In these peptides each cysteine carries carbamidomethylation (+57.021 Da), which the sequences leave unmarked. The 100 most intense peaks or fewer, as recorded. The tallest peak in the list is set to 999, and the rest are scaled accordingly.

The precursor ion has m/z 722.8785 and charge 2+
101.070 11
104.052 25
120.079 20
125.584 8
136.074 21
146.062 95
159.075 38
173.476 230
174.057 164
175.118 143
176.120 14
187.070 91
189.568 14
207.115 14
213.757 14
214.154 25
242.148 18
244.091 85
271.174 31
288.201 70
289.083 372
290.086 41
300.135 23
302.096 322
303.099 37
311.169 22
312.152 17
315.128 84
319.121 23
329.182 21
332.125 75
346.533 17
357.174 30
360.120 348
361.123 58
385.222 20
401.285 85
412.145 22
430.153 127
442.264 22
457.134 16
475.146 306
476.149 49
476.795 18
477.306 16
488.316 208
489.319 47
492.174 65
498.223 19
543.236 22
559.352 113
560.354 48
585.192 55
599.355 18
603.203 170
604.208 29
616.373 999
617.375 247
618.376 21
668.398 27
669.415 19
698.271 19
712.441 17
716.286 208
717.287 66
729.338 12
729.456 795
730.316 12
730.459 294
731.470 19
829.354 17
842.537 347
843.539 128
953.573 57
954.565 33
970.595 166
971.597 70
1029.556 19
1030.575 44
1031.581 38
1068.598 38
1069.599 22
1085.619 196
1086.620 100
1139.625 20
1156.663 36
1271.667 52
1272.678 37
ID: (ac)-MDADQLLGASIIR (prob. 99%)
PTMs: acetylation on the N-terminus
Calculated monoisotopic mass: 1443.7392 Da
Precursor mass error: +2.3 ppm
Bonds covered: 12 of 12
Organism: Labeo rohita
Observed mass: 1443.742 Da
Peak labels:
175.118	y1 +R
288.201	y2 +I
401.285	y3 +I
488.316	y4 +S
559.352	y5 +A
616.373	y6 +G
729.456	y7 +L
842.537	y8 +L
970.595	y9 +Q
1085.619	y10 +D
1156.663	y11 +A
174.057	b1 +(ac)-M
289.083	b2 +D
360.120	b3 +A
475.146	b4 +D
603.203	b5 +Q
716.286	b6 +L
271.174	y2-17
953.573	y9-17
476.795	y9-18^2+
1068.598	y10-17
1139.625	y11-17
457.134	b4-18
585.192	b5-18
698.271	b6-18
146.062	a1
332.125	a3
159.075	int. AS
187.070	int. DA
214.154	int. QL-28
242.148	int. QL
244.091	int. DQ
302.096	int. DAD
315.128	int. ADQ
329.182	int. LGAS
357.174	int. DQL
430.153	int. DADQ
101.070	imm(Q)
104.052	imm(M)
176.120	y1 M+1
290.086	b2 M+1
303.099	int. DAD M+1
361.123	b3 M+1
476.149	b4 M+1
489.319	y4 M+1
560.354	y5 M+1
604.208	b5 M+1
617.375	y6 M+1
618.376	y6 M+2
717.287	b6 M+1
730.459	y7 M+1
843.539	y8 M+1
971.597	y9 M+1
1069.599	y10-17 M+1
1086.620	y10 M+1

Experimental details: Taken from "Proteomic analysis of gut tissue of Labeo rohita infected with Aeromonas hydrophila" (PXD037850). The analysed material came from Labeo rohita. Experimental condition: material: intestine tissue; treatment: vehicle (PBS injection); time: 48 hours post infection. Proteins were subjected to digestion with trypsin. How were the spectra acquired? On Orbitrap Fusion, using HCD.